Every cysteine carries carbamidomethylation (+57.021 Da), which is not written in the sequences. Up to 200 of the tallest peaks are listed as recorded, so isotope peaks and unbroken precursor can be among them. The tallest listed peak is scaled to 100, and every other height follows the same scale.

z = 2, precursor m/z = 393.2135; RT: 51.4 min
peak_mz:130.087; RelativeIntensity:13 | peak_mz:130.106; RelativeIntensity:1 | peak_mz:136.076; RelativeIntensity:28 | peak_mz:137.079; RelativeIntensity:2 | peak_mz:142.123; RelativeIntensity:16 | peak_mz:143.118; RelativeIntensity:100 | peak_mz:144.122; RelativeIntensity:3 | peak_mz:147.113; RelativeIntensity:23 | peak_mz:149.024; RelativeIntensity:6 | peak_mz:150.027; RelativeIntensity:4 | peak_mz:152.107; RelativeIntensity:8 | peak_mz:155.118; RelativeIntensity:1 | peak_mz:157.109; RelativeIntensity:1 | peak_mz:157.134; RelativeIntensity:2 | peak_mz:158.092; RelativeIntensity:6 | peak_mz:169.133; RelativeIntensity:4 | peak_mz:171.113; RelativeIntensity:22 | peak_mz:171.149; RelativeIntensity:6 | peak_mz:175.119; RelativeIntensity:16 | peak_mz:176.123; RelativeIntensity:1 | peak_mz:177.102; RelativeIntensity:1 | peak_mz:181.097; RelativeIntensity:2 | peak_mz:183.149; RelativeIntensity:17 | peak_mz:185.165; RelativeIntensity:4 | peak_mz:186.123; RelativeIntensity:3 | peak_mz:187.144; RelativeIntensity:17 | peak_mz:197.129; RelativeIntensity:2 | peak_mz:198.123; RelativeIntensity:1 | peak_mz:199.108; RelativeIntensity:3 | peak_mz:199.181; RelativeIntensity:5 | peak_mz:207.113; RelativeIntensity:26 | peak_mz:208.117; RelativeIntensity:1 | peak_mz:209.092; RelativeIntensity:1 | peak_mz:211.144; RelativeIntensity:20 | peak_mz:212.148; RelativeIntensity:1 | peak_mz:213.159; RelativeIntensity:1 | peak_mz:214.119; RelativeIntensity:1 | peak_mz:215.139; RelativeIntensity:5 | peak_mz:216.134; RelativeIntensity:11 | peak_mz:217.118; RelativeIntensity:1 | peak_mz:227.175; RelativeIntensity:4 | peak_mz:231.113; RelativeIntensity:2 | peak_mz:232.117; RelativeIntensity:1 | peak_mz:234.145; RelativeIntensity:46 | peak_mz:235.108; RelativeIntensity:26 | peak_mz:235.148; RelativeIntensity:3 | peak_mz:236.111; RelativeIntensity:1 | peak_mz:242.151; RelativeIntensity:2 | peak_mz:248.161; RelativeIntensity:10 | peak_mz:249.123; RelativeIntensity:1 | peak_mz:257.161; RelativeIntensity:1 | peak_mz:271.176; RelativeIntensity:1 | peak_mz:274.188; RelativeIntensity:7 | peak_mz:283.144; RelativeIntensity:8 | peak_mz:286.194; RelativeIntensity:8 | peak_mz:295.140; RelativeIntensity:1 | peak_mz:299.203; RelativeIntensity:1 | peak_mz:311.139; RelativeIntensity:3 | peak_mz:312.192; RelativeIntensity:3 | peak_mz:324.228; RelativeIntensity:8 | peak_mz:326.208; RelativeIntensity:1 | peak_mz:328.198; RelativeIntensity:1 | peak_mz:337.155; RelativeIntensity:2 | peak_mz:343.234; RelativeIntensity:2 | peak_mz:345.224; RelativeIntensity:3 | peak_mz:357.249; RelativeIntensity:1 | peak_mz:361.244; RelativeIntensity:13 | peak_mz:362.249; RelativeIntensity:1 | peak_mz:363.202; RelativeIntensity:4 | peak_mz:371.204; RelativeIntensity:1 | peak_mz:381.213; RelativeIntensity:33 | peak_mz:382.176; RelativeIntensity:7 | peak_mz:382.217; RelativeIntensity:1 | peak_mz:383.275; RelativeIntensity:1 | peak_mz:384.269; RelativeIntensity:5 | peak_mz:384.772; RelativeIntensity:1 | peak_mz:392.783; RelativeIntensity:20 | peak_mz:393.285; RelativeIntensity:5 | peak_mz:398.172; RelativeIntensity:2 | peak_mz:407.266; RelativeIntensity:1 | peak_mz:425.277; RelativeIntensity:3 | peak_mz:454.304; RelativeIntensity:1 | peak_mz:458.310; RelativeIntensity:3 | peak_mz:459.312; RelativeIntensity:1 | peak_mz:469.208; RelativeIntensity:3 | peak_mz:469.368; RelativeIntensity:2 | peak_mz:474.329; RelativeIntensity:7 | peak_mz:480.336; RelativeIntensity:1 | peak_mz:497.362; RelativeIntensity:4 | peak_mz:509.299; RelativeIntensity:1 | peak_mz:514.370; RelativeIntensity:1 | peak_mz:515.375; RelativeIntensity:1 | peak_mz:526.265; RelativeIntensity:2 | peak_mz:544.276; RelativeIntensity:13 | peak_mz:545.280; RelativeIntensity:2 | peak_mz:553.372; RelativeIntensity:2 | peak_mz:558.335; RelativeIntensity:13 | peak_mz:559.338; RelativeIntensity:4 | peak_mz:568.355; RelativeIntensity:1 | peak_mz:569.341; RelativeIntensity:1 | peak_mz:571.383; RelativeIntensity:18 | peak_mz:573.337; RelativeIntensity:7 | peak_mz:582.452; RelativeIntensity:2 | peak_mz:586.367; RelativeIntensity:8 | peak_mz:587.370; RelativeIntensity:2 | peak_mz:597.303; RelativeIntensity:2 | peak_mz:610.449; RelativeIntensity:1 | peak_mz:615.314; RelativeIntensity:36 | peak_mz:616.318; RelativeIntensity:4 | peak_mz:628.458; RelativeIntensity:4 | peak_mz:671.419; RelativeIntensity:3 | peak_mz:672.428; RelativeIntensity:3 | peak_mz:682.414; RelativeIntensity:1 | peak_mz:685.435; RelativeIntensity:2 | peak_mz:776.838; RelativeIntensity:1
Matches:
1. GLAYFSK | 98%
PTMs: none | Chemical formula: C38H56N8O10 | Monoisotopic mass: 784.4119 Da | Precursor mass error: +0.6 ppm | Explained intensity: 54% | Bonds covered: 5 of 6 | Measured neutral mass: 784.412 Da | Residues whose order the peaks leave open: G1-L2
Interpreted peaks:
- y1-NH3, 130.087
- Y immonium, 136.076
- Y immonium 13C, 137.079
- a2, 143.118
- a2 13C, 144.122
- y1, 147.113
- b2, 171.113
- int(AY-CO), 207.113
- int(AY-CO) 13C, 208.117
- y2-H2O, 216.134
- y2-NH3, 217.118
- y2, 234.145
- int(AY), 235.108
- y2 13C, 235.148
- int(AY) 13C, 236.111
- b3, 242.151
- int(YF-CO), 283.144
- int(YF), 311.139
- y3-H2O, 363.202
- y3, 381.213
- int(AYF), 382.176
- y3 13C, 382.217
- int(YFS), 398.172
- int(AYFS), 469.208
- y4-H2O, 526.265
- y4, 544.276
- y4 13C, 545.280
- y5-H2O, 597.303
- y5, 615.314
- y5 13C, 616.318

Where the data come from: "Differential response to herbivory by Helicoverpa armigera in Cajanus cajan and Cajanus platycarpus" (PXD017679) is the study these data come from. Taxonomy: Cajanus cajan. Leaf proteomes of pod borer susceptible Cajanus cajan and resistant wild relative Cajanus platycarpus are compared after Helicoverpa armigera herbivory. The design likely includes control and herbivore-fed leaves at time points such as 96 h. The sample: material: leaf. Proteins were proteolysed with trypsin. These spectra were measured on Q Exactive HF.